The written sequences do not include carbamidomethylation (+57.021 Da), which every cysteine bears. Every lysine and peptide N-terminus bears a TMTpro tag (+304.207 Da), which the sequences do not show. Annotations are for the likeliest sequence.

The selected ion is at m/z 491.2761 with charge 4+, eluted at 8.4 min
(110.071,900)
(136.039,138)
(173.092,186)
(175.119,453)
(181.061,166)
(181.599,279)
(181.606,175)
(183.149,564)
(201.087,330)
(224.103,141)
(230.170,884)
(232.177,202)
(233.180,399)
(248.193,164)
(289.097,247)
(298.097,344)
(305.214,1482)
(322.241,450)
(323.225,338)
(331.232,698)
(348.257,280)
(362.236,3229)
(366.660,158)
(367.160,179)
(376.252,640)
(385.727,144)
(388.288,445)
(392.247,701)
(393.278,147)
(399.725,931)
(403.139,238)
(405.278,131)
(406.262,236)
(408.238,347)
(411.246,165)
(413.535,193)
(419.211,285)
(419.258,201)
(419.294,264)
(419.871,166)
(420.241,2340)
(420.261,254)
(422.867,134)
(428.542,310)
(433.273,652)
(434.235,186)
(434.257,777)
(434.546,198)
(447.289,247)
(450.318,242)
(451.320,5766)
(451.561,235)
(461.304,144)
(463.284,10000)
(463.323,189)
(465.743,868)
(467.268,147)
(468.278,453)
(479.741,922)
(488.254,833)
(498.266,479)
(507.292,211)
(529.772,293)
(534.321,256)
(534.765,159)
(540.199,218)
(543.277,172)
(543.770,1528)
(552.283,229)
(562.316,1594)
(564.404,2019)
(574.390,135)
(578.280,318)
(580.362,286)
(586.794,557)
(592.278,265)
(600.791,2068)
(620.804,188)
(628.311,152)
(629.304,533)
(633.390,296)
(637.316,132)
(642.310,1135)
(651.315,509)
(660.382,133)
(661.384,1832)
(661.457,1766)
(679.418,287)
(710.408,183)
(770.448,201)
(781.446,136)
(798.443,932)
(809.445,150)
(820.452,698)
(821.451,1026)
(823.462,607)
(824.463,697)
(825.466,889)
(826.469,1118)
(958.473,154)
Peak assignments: 451.320 (y1 +K) | 564.404 (y2 +L) | 661.457 (y3 +P) | 331.232 (y3^2+) | 433.273 (b1 +Q) | 562.316 (b2 +E) | 661.384 (b3 +V) | 798.443 (b4 +H) | 399.725 (b4^2+) | 958.473 (b5 +C) | 479.741 (b5^2+) | 543.770 (b6^2+ +Q) | 600.791 (b7^2+ +N) | 651.315 (b8^2+ +T) | 534.765 (b6-H2O^2+) | 592.278 (b7-NH3^2+) | 642.310 (b8-H2O^2+) | 405.278 (a1) | 534.321 (a2) | 633.390 (a3) | 770.448 (a4) | 403.139 (internal CQN) | 540.199 (internal HCQN) | 110.071 (H immonium) | 305.214 (whole tag)
Peptide: QEVHCQNTPLK
Estimated probability: 99%
Chemical formula: C72[13C]14H142N20[15N]4O25S; Cleavages seen: 10 of 10; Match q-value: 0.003; Protein: Anillin (Anln, Q8K298); Residues: 460-470; Species: Mus musculus; Measured neutral mass: 1961.075 Da

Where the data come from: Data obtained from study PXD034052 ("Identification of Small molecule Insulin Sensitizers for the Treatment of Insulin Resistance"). Taxon: Mus musculus. Experimental condition: multiplex: pooled TMTpro-16plex channels of mixed experimental conditions. The protease here was trypsin. How were the spectra acquired? On Orbitrap Eclipse, using HCD.